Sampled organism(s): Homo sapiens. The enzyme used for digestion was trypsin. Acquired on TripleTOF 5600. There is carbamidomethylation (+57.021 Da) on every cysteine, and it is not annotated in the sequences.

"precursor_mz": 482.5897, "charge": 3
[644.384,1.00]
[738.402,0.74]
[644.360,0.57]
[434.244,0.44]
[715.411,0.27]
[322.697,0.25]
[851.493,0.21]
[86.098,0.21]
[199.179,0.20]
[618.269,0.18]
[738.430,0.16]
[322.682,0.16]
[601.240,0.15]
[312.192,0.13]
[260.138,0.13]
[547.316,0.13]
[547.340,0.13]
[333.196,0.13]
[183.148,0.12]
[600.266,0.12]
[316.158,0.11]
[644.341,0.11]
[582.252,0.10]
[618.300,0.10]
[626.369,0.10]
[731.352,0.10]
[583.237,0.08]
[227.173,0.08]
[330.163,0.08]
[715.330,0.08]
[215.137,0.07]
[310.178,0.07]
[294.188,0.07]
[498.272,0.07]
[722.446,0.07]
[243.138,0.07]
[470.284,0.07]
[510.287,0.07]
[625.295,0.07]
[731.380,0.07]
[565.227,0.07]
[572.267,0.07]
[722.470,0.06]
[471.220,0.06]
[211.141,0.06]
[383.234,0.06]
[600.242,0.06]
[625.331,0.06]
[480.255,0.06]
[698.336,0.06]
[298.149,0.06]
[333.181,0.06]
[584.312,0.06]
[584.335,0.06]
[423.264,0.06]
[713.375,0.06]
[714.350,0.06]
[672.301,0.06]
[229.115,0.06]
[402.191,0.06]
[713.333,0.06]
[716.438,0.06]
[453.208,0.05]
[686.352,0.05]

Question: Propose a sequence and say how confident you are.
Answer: LNSSSELAPITWK (confidence 99%)

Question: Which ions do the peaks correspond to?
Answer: y5 = 644.384 | y3 = 434.244 | y6 = 715.411 | y5(2+) = 322.697 | imm L/I = 86.098 | b6 = 618.269 | b6-17 = 601.240 | internal PIT = 312.192 | y4 = 547.316 | y2 = 333.196 | b6-18 = 600.266 | y5-18 = 626.369 | b7 = 731.352 | internal SEL = 330.163 | internal PITW = 498.272 | b5-18 = 471.220 | b4 = 402.191 | b7-18 = 713.333

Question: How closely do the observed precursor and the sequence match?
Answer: Using the theoretical m/z of 482.5927, one obtains an error of -6.2 ppm.

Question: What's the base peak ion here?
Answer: m/z 644.384 is identified as y5, representing the last 5 residues (PITWK), charge 1+.